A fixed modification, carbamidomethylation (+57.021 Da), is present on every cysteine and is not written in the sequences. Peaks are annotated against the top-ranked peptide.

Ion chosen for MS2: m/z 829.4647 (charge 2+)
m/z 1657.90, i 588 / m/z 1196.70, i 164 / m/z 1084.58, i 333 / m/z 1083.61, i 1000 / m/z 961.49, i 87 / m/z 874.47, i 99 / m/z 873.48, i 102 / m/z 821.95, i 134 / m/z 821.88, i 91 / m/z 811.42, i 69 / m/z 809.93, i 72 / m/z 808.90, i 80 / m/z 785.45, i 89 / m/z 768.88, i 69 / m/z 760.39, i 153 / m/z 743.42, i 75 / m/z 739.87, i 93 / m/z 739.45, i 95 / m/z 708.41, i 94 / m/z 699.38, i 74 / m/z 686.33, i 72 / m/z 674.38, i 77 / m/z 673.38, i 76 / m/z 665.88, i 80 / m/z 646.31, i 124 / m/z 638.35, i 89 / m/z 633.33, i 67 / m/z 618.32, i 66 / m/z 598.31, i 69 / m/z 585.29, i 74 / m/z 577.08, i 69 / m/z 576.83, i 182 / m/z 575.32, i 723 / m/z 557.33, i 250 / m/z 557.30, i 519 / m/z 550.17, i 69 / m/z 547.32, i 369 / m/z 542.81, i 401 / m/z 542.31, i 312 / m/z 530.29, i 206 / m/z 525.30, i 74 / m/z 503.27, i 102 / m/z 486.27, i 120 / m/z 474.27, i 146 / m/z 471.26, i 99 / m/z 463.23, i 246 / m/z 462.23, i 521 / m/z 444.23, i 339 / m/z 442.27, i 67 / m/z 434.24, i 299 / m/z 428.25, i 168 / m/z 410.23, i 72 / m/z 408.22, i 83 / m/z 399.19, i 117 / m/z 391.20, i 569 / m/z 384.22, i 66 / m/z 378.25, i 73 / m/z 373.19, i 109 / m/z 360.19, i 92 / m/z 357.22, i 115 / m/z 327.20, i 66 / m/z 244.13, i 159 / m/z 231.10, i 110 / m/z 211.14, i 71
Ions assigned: 211.14: int(LP); 244.13: b3; 373.19: b4-H2O; 391.20: b4; 434.24: a5; 444.23: b5-H2O; 462.23: b5; 486.27: y4-H2O; 542.31: y9++; 542.81: y9++ isotope; 547.32: a6; 557.30: b6-H2O; 575.32: b6; 699.38: y12-NH3++; 743.42: y13++; 760.39: y6; 785.45: b8; 873.48: y7; 1083.61: y9; 1196.70: y10
Peptide call: TAAFALPLIQQLSER 0.99
Precursor error: -3.0 ppm
Share of listed intensity explained: 54%
Bond coverage: 7 of 14
From protein: DEAD-box ATP-dependent RNA helicase RhpA (Amuc_0015, B2UL73)
Organism: Akkermansia muciniphila
Precursor neutral mass: 1656.915 Da
Order taken from the database: T1-A2, P7-L8, Q10-R15

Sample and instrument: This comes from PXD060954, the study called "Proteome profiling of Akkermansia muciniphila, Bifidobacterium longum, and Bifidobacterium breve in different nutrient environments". In terms of species, the sample is from Akkermansia muciniphila ATCC BAA-835. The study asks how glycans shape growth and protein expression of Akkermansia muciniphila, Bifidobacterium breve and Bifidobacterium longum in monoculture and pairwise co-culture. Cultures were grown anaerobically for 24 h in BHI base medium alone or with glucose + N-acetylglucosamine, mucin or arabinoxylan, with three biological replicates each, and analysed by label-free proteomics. The sample: strain: ATCC BAA-835; treatment: monoculture; medium: BHI base medium; material: cell pellet; time: 24 h. The peptides come from proteins digested with trypsin. These spectra were measured on timsTOF Pro.